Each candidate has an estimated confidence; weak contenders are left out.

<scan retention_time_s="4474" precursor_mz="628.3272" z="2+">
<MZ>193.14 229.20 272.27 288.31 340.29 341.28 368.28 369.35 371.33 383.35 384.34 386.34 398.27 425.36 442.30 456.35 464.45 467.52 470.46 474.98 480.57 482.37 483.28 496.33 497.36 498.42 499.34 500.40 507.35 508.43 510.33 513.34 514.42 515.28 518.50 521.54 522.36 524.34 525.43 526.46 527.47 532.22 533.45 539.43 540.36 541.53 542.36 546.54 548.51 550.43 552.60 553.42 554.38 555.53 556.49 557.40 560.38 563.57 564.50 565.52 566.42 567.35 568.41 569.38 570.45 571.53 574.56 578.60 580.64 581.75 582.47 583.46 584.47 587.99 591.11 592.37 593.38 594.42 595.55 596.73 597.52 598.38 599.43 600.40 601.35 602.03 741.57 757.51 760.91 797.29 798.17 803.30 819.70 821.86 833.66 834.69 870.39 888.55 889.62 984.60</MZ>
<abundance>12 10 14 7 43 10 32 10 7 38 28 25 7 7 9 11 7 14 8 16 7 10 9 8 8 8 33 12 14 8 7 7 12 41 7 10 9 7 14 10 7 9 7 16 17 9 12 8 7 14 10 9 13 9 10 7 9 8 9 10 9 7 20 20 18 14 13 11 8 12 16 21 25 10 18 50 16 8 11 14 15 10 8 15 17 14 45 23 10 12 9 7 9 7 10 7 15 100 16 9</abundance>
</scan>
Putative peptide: (cam)-YFFLELNPR
Estimated probability: 0.70
Identified fragments: 272.27: y2 | 386.34: y3 | 499.34: y4 | 741.57: y6 | 371.33: y6²⁺ | 888.55: y7 | 518.50: y8²⁺ | 368.28: b2 | 515.28: b3 | 757.51: b5 | 984.60: b7 | 482.37: y4-NH3 | 497.36: b3-H2O | 193.14: a1 | 340.29: a2 | 369.35: b2 iso1 | 500.40: y4 iso1 | 889.62: y7 iso1

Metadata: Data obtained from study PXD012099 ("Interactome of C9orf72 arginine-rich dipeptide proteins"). The analysed material came from Drosophila melanogaster. Experimental condition: material: brain (adult neurons); genotype: elavGS-driven polyPR (90-100 repeats) with GSTAP tag; treatment: bait: polyPR; extract: tandem affinity purification (GSTAP). Digestion of the proteins employed trypsin. Instrument: LTQ Orbitrap Velos (fragmentation by CID). Fragments were measured at unit resolution, so match them within 0.5 m/z.